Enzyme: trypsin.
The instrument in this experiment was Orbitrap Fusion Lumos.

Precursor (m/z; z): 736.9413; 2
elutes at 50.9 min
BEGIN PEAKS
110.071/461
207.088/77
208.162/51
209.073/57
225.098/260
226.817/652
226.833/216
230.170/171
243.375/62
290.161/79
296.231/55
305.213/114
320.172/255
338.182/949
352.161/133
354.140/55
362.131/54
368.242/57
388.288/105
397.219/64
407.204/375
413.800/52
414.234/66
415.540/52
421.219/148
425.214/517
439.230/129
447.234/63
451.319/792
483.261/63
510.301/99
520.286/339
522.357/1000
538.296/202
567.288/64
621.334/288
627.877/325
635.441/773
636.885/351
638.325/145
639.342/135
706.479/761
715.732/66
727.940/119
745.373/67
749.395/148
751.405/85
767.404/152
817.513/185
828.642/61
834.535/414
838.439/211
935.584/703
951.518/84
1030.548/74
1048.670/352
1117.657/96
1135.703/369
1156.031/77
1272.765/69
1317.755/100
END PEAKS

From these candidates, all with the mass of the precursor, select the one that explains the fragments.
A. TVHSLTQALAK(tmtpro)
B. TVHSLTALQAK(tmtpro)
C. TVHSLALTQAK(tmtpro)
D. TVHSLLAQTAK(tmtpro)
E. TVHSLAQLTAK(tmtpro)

Answer: A, TVHSLTQALAK(tmtpro).

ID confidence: 0.99
Peak annotations:
| m/z | ion |
|---|---|
| 110.071 | immonium H |
| 207.088 | internal HS-H2O |
| 225.098 | internal HS |
| 305.213 | whole tag |
| 320.172 | b_6^2 |
| 338.182 | b_3 |
| 397.219 | a_4 |
| 407.204 | b_4-H2O |
| 414.234 | internal LTQA |
| 425.214 | b_4 |
| 439.230 | internal HSLT |
| 451.319 | y_1 |
| 510.301 | a_5 |
| 520.286 | b_5-H2O |
| 522.357 | y_2 |
| 538.296 | b_5 |
| 621.334 | b_6-H2O |
| 627.877 | y_9-H2O^2 |
| 635.441 | y_3 |
| 636.885 | y_9^2 |
| 639.342 | b_6 |
| 706.479 | y_4 |
| 727.940 | parent-H2O^2 |
| 749.395 | b_7-H2O |
| 767.404 | b_7 |
| 817.513 | y_5-NH3 |
| 834.535 | y_5 |
| 838.439 | b_8 |
| 935.584 | y_6 |
| 951.518 | b_9 |
| 1048.670 | y_7 |
| 1135.703 | y_8 |
| 1272.765 | y_9 |